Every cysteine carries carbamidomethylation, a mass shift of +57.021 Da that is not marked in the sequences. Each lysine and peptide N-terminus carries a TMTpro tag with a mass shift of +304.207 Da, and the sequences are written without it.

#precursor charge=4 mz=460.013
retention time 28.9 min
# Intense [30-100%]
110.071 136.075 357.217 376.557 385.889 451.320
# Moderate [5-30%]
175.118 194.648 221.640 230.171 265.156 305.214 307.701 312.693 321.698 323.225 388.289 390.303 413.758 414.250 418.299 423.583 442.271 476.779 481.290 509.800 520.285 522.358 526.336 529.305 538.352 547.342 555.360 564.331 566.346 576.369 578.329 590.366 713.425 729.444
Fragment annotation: y1 = 451.320, y2 = 566.346, b1 = 442.271, b1(2+) = 221.640, b2 = 529.305, b2(2+) = 265.156, b3(2+) = 321.698, b4 = 713.425, b4(2+) = 357.217, b5(2+) = 413.758, b3-H2O(2+) = 312.693, b7-H2O(2+) = 476.779, imm(H) = 110.071, cleaved tag = 305.214
Proposed sequence: HSLALGSATEDK
Conf.: 99%
Competing matches: none in contention
Mods: only the fixed ones
Chemical formula: C67[13C]14H135N17[15N]4O26
Calculated mass: 1836.0238 Da
Cleavages seen: 7 of 11
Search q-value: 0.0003
Protein's organism: Homo sapiens
Precursor neutral mass: 1836.023 Da
Residues whose order the peaks leave open: G6-E10

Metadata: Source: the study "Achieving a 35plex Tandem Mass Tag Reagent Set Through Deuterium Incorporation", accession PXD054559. The sample was prepared from Homo sapiens. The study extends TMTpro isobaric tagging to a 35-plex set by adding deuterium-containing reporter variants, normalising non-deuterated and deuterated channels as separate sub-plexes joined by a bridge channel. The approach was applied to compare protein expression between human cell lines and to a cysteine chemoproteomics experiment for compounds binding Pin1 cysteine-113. Conditions of this sample: material: cells. Protein cleavage by trypsin. MS2 fragmentation method: HCD.